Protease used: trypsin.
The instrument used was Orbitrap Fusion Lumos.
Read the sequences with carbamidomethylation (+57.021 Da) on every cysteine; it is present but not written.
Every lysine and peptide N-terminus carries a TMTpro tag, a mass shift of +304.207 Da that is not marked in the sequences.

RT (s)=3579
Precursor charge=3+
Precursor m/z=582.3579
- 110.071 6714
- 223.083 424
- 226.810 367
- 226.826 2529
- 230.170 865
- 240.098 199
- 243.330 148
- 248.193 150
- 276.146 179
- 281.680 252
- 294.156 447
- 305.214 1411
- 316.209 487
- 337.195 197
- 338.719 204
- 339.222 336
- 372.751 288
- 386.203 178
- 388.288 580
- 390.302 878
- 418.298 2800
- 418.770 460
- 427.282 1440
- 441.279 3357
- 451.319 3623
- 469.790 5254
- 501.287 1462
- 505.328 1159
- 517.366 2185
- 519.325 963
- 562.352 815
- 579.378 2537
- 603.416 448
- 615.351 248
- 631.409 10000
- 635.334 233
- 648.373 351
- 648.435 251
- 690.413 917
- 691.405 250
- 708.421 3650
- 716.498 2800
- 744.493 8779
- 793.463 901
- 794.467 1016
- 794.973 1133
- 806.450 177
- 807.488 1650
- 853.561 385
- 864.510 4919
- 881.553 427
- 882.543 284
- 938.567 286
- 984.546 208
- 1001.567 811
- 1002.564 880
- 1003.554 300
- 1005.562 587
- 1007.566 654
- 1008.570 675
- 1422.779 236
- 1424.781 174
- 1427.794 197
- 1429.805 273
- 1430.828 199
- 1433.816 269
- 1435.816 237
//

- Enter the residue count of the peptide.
  10 residues in total.

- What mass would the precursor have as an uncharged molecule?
  1744.052 Da, which is the difference m/z − 1.00728 multiplied by 3.

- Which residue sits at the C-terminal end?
  Lysine [K].

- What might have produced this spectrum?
  1. LVNLHGVEQK (prob. 0.99)

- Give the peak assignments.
  110.071 = immonium H, 281.680 = y2-NH3++, 294.156 = int HGV, 305.214 = intact tag, 390.302 = a1, 418.298 = b1, 441.279 = b5++, 451.319 = y1, 469.790 = b6++, 501.287 = y6++, 517.366 = b2, 519.325 = b7++, 562.352 = y2-NH3, 579.378 = y2, 603.416 = a3, 631.409 = b3, 690.413 = y3-H2O, 708.421 = y3, 716.498 = a4, 744.493 = b4, 807.488 = y4, 853.561 = a5, 864.510 = y5, 881.553 = b5, 938.567 = b6, 984.546 = y6-NH3, 1001.567 = y6, 1002.564 = y6 isotope

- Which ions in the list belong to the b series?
  b1, b2, b3, b4, b5, b6 and b7.

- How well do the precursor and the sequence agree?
  By calculation the m/z is 582.3570, which means an error of +1.5 ppm.